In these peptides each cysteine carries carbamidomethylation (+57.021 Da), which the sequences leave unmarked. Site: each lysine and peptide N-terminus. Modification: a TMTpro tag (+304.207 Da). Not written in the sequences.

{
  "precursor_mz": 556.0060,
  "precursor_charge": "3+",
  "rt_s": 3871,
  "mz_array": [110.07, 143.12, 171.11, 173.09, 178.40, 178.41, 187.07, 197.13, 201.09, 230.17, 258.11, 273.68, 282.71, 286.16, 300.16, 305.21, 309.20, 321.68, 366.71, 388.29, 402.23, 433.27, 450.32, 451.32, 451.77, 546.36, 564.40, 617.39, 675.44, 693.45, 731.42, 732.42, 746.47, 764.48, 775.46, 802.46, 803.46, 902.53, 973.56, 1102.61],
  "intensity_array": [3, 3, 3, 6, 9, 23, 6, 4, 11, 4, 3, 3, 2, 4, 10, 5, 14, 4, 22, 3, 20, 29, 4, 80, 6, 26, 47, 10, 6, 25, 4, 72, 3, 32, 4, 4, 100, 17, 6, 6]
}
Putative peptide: QLADAVAELK
Probability correct: 99%
Next best: none in contention
Calculated mass: 1664.9958 Da
Precursor mass error: +0.2 ppm
Bonds covered: 9 of 9
Organism: Homo sapiens
Matched peaks: internal AV-CO = 143.12, internal AV = 171.11, internal AE-CO = 173.09, internal AD = 187.07, internal AE = 201.09, internal ADA = 258.11, y2++ = 282.71, internal LAD = 300.16, intact tag = 305.21, b1+ = 433.27, y1+ = 451.32, b2+ = 546.36, y2+ = 564.40, b3+ = 617.39, y3-H2O+ = 675.44, y3+ = 693.45, b4+ = 732.42, y4-H2O+ = 746.47, y4+ = 764.48, a5+ = 775.46, b5+ = 803.46, b6+ = 902.53, b7+ = 973.56, b8+ = 1102.61

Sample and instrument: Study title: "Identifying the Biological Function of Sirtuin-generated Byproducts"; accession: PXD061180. Species sampled: Homo sapiens. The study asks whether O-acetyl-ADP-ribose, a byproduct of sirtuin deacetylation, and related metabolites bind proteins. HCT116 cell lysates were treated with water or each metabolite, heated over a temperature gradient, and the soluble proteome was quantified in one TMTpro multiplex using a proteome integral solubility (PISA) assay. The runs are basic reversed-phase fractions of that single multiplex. Conditions of this sample: strain: HCT116; material: cell lysate; extract: soluble fraction after 48-58 °C heat gradient; multiplexed treatments: water control, O-acetyl-ADP-ribose, ADP-ribose, nicotinamide, NAD, AMP (1 mM each). The digestion used trypsin. Acquired on Orbitrap Fusion Lumos with HCD.